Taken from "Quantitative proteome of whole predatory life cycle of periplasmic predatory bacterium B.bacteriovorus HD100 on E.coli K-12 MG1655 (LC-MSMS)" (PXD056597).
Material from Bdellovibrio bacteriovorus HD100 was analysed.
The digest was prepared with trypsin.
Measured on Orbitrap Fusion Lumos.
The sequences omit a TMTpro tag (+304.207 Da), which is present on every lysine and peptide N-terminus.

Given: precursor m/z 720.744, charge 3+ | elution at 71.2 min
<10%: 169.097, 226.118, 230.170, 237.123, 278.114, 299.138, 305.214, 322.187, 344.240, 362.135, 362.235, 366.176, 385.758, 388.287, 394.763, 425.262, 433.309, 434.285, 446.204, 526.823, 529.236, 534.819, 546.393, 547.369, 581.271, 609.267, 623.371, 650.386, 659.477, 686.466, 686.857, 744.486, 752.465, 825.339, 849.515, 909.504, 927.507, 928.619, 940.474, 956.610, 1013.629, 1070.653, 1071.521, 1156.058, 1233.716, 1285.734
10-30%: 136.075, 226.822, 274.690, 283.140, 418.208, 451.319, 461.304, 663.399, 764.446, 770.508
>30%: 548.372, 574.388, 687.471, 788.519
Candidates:
* GVIITPAGGYYTDPK	0.99
PTMs: only the fixed ones; Chemical formula: C88[13C]14H160N18[15N]4O28; Monoisotopic mass: 2159.2124 Da; Bonds covered: 13 of 14; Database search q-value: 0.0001; Protein's organism: Bdellovibrio bacteriovorus; Precursor neutral mass: 2159.210 Da
Ion assignments:
451.32 → y1+ +K
548.37 → y2+ +P
274.69 → y2++
663.40 → y3+ +D
764.45 → y4+ +T
927.51 → y5+ +Y
686.86 → y10++
362.24 → b1+ +G
461.30 → b2+ +V
574.39 → b3+ +I
687.47 → b4+ +I
788.52 → b5+ +T
956.61 → b7+ +PA
1013.63 → b8+ +G
1070.65 → b9+ +G
1233.72 → b10+ +Y
909.50 → y5-H2O+
770.51 → b5-H2O+
433.31 → a2+
546.39 → a3+
659.48 → a4+
928.62 → a7+
169.10 → internal PA
226.12 → internal PAG
278.11 → internal GGY
283.14 → internal PAGG
446.20 → internal PAGGY
609.27 → internal PAGGYY
136.08 → Imm-Y
305.21 → whole tag